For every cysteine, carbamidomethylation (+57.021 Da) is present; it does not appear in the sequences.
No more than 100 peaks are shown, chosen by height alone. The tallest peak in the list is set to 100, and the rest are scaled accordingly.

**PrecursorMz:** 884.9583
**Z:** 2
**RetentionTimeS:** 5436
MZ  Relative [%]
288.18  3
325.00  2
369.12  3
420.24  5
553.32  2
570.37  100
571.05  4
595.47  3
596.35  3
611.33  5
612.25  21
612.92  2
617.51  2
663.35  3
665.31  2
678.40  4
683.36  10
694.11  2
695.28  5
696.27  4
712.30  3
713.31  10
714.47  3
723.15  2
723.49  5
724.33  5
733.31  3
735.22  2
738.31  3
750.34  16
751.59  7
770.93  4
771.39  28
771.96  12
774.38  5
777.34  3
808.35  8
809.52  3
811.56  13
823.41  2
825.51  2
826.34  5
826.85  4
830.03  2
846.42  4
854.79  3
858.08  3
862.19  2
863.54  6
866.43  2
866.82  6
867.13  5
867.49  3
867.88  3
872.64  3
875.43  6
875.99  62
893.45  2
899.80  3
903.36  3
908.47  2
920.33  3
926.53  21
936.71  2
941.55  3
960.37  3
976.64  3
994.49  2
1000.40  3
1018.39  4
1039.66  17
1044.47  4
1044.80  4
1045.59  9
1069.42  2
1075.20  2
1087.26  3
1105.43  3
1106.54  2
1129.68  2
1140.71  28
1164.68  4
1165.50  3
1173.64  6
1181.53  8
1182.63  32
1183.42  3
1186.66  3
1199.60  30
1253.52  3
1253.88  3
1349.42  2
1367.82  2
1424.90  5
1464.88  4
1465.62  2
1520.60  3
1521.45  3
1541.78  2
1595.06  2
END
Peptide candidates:
1. QSEGNLTLDQIPNALR | secure
Modified residues: none
Calculated mass: 1767.9115 Da
Mass error: -5.4 ppm
Bond coverage: 9 of 15
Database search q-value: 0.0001
Protein: Uncharacterized protein (AB1Y20_019821, A0AB34JTF5)
Location: 6-21
Species: Prymnesium parvum
Measured neutral mass: 1767.902 Da
Assigned peaks: 288.18 = y2, 553.32 = y5-17, 570.37 = y5, 611.33 = b6-18, 612.25 = b6-17, 683.36 = y6, 712.30 = b7-18, 713.31 = b7-17, 714.47 = b7-17 M+1, 811.56 = y7, 825.51 = b8-18, 826.34 = b8-17, 875.99 = parent-18^2+, 908.47 = y8-18, 926.53 = y8, 941.55 = b9-17, 1039.66 = y9, 1069.42 = b10-17, 1140.71 = y10, 1181.53 = b11-18, 1182.63 = b11-17, 1199.60 = b11, 1367.82 = y12, 1424.90 = y13

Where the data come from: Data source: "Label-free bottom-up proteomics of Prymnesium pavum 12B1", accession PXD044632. Taxon: Prymnesium parvum. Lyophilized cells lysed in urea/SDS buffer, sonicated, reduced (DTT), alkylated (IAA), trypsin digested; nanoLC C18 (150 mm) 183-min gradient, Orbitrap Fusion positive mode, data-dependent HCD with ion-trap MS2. The sample: strain: 12B1; material: lyophilized cell pellet; extract: tryptic peptides (urea/SDS lysate). Peptides were generated by digestion with trypsin. Peptides were fragmented with CID and the spectra were recorded on Orbitrap Fusion. Expect fragment mass errors of up to 0.5 m/z.